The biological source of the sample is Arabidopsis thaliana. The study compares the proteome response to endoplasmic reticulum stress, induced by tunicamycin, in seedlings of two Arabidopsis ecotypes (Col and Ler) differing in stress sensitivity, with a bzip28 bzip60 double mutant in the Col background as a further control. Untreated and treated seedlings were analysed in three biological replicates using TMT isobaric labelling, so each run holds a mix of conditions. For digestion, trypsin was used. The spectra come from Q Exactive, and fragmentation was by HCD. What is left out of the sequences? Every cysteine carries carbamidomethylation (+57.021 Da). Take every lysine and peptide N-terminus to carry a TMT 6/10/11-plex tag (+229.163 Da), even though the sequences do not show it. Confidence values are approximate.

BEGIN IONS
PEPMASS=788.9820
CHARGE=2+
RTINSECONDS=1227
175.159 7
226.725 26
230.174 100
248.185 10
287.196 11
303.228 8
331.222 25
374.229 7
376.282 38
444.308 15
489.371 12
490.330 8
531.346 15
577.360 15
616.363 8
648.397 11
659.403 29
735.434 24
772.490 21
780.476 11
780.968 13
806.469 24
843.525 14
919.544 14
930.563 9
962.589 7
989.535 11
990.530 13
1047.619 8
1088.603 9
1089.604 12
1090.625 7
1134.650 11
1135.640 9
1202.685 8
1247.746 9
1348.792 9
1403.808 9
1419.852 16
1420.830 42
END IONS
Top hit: GSLEGSTGAVLK - confident
Mods: only the fixed ones
Elemental formula: C63[13C]8H123N15[15N]2O22
Calculated mass: 1575.9238 Da
Explained intensity: 37%
Backbone bonds with an ion: 7 of 11
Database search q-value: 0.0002
Neutral mass: 1575.949 Da
Order not shown by the fragments: G5-A9
Peak labels:
y1: 376.282
y2: 489.371
y9: 1090.625
b1: 287.196
b2: 374.229
b4: 616.363
b9: 989.535
b10: 1088.603
p-NH3^2: 780.476
whole tag: 230.174
p-NH3^2+i: 780.968
b9+i: 990.530